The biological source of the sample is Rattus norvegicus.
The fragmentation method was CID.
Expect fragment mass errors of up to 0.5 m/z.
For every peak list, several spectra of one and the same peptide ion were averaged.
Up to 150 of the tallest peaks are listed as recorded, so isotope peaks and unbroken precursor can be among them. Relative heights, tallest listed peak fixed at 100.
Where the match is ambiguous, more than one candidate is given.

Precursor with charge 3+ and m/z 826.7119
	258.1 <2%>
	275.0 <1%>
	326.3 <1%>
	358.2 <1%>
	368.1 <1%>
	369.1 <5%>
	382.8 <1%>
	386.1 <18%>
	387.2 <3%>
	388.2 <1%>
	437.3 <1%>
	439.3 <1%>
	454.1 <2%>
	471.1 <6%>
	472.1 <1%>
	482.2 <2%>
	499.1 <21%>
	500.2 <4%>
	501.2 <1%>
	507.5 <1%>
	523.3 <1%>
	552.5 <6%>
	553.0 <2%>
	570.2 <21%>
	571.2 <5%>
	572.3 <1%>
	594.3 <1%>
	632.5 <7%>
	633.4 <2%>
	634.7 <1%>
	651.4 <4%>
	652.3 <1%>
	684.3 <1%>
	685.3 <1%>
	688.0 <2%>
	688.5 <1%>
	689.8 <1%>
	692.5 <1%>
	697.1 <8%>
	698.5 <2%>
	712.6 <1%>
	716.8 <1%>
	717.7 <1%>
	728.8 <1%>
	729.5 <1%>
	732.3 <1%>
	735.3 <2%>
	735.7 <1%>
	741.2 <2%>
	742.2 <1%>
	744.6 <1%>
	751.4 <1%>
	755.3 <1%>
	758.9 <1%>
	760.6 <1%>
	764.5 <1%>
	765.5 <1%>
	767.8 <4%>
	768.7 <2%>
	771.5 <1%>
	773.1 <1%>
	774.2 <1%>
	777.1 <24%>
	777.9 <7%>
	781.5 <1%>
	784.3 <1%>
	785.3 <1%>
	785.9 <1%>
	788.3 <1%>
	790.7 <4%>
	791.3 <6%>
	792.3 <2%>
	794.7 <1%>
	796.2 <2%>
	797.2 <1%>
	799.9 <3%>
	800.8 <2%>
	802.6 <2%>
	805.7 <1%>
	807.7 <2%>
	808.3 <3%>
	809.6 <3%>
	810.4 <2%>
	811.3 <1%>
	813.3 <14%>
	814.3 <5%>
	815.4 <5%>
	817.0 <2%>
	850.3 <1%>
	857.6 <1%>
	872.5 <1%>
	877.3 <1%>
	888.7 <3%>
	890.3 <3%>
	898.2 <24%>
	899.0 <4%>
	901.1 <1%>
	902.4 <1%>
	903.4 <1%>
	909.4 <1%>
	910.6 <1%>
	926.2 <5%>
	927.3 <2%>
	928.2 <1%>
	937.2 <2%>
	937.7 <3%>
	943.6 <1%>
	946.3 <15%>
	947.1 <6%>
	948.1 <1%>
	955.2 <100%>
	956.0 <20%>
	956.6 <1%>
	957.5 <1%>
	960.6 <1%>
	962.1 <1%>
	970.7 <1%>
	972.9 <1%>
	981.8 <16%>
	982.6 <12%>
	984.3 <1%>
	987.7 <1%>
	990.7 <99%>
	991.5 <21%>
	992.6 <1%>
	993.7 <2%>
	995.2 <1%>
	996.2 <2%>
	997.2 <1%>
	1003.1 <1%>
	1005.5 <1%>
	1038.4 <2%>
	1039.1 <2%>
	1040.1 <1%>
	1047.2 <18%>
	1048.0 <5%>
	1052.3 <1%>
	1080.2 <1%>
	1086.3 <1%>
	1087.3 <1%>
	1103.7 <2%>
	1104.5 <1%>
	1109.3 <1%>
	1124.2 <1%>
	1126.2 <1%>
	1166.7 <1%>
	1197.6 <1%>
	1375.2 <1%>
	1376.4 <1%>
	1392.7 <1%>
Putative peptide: C(+39.99)NQIANELC(+57.02)EC(+57.02)PELLGSGFRK
Estimated probability: 0.99
Mods: cyclised carbamidomethylation on C1, carbamidomethylation on C9 and carbamidomethylation on C11 | Monoisotopic mass: 2477.1138 Da | Explained intensity: 65% | Bonds covered: 10 of 20 | Protein: Glutamate--cysteine ligase catalytic subunit (Gclc, P19468) | Location: 605-625 | Taxon: Rattus norvegicus | Stretches of unproven order: C1-Q3, P12-L15, G16-K21
Identified fragments:
y16++	955.2
y17++	990.7
y15++	898.2
y13++	777.1
b4+	499.1
b5+	570.2
b3+	386.1
y18++	1047.2
y17-H2O++ or y17-NH3++	981.8
y16-H2O++ or y16-NH3++	946.3
b7+	813.3
y12++	697.1
y11++	632.5
y10++	552.5
b3-NH3+	369.1
b5+ 13C	571.2
b8+	926.2
b7+ 13C	814.3
b4+ 13C	500.2
y13-H2O++	767.8
y6+	651.4
b3+ 13C	387.2
b8+ 13C	927.3
y6+ 13C	652.3